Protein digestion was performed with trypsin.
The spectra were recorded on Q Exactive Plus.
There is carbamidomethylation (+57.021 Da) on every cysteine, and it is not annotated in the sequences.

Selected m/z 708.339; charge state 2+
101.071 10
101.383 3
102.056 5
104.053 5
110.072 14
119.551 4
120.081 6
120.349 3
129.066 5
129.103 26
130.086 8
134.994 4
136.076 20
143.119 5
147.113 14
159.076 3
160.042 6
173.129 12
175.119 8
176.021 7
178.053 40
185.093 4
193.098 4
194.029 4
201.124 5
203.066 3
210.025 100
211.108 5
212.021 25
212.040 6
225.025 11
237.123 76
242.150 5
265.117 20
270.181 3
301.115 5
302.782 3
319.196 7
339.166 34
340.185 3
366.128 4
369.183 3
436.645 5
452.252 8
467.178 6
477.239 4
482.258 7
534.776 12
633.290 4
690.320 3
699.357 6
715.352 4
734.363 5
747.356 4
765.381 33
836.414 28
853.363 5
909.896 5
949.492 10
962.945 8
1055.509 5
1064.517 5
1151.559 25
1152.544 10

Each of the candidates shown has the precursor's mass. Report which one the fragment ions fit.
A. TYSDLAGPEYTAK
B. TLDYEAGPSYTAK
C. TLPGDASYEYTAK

TYSDLAGPEYTAK, candidate A. Matched fragment ions of the b and y series: 10 for A, 3 for B and 3 for C.

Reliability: almost certain, 99%
Peak identities: {"102.056": "imm. E", "129.103": "y1-H2O+", "130.086": "y1-NH3+", "136.076": "imm. Y", "147.113": "y1+", "201.124": "y2-NH3+", "237.123": "a2+", "242.150": "LAG internal", "265.117": "b2+", "319.196": "y3+", "366.128": "YSD internal", "467.178": "b4+", "482.258": "y4+", "633.290": "b6-H2O+", "690.320": "b7-H2O+", "747.356": "y7-H2O+", "765.381": "y7+", "836.414": "y8+", "949.492": "y9+", "1064.517": "y10+", "1151.559": "y11+"}